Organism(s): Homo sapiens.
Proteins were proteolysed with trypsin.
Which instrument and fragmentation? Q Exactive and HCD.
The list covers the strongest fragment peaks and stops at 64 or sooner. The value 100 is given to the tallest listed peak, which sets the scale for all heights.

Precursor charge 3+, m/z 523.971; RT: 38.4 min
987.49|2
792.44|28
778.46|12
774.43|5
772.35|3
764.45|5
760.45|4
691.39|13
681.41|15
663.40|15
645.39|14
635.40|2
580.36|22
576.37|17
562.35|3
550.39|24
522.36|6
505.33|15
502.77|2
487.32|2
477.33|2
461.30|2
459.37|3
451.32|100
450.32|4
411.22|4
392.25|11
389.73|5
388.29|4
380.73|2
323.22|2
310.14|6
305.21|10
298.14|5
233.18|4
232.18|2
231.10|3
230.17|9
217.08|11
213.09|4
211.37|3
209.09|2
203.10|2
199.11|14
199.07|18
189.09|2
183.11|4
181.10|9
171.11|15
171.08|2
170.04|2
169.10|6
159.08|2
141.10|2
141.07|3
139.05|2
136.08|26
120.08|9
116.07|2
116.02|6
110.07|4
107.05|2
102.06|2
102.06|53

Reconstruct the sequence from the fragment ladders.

Since the precursor at m/z 523.971 has charge 3+, its neutral mass is 1568.891 Da.

In the y series, reading runs from the C-terminus and begins at water plus a proton (19.018):
y1 451.32: +432.30 = K(+304.21)
y2 580.36: +129.04 = E
y3 681.41: +101.05 = T
y4 778.46: +97.05 = P
Taking the last y ion from MH+ leaves 791.44 = a gap (residues unknown)

b ladder, starting at 1.007 for a proton, read from the N-terminus:
b1 392.25: +391.24 = S with the terminal +304.21
b2 505.33: +113.08 = L/I
b3 576.37: +71.04 = A
b4 663.40: +87.03 = S
b5 792.44: +129.04 = E

The spectrum is assigned to [TMTpro]-SIASEPTEK[TMTpro], calculated mass 1568.891 Da. The masses do not tell L from I, so that choice is not read from the ladders.

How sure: confident, 99%
Peaks accounted for: 451.32 (y1), 102.06 (immonium E), 792.44 (b5), 580.36 (y2), 199.07 (int(SE-H2O)), 576.37 (b3), 505.33 (b2), 171.11 (int(PT-CO)), 681.41 (y3), 663.40 (b4), 645.39 (b4-H2O), 199.11 (int(PT)), 778.46 (y4), 392.25 (b1), 217.08 (int(SE)), 305.21 (intact tag), 181.10 (int(PT-H2O)), 774.43 (b5-H2O), 764.45 (a5), 389.73 (y4^2+), 760.45 (y4-H2O), 213.09 (int(TE-H2O)), 231.10 (int(TE)), 141.07 (int(AS-H2O)), 562.35 (y2-H2O), 189.09 (int(SE-CO)), 635.40 (a4), 477.33 (a2), 159.08 (int(AS)), 203.10 (int(TE-CO)), 487.32 (b2-H2O), 380.73 (y4-H2O^2+)